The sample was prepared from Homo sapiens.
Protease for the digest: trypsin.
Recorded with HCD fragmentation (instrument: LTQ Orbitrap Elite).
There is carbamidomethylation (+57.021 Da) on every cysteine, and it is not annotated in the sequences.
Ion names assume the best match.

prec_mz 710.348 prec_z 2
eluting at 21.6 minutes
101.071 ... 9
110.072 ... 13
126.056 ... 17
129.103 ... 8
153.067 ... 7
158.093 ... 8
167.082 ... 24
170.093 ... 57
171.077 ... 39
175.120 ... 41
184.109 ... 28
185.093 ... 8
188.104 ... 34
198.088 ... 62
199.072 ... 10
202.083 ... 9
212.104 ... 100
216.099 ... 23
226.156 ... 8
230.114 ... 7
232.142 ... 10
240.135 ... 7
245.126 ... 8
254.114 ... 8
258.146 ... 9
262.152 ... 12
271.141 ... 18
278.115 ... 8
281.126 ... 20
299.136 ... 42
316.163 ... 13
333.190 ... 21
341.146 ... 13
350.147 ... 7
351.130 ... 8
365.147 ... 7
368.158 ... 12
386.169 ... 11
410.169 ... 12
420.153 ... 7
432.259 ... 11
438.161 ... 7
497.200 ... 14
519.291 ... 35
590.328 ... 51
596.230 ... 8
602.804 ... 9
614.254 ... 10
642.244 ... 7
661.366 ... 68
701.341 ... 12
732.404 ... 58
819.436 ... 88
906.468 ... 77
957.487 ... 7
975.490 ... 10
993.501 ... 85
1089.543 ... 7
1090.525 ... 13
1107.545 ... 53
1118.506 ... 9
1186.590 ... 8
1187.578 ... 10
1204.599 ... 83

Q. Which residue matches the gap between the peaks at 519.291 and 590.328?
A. It works out to 71.037, which fits alanine (A) (residue mass 71.037).

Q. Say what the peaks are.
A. 212.104: internal PN | 819.436: y9 | 993.501: y11 | 1204.599: y13 | 906.468: y10 | 661.366: y7 | 198.088: b2-H2O | 732.404: y8 | 1107.545: y12 | 590.328: y6 | 299.136: internal SPN | 175.120: y1 | 519.291: y5 | 188.104: a2 | 184.109: internal PN-CO | 167.082: internal SP-H2O | 216.099: b2 | 333.190: y3 | 281.126: internal SPN-H2O | 497.200: b5-NH3 | 1090.525: y12-NH3 | 316.163: y3-NH3 | 410.169: b4-NH3 | 262.152: y2 | 701.341: prec-H2O^2 | 386.169: internal SPNS | 432.259: y4 | 199.072: b2-NH3 | 975.490: y11-H2O | 1187.578: y13-NH3 | 602.804: y13^2 | 258.146: internal ASV | 101.071: a1 | 202.083: internal NS | 185.093: internal SP | 245.126: y2-NH3 | 158.093: y1-NH3 | 1186.590: y13-H2O | 230.114: internal SAA | 1089.543: y12-H2O | 240.135: internal ASV-H2O

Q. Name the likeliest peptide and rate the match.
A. QSPNSSSAAASVASR
ID confidence: confident, 99%

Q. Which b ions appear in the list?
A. b2.

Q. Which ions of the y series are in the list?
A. y1, y2, y3, y4, y5, y6, y7, y8, y9, y10, y11, y12 and y13.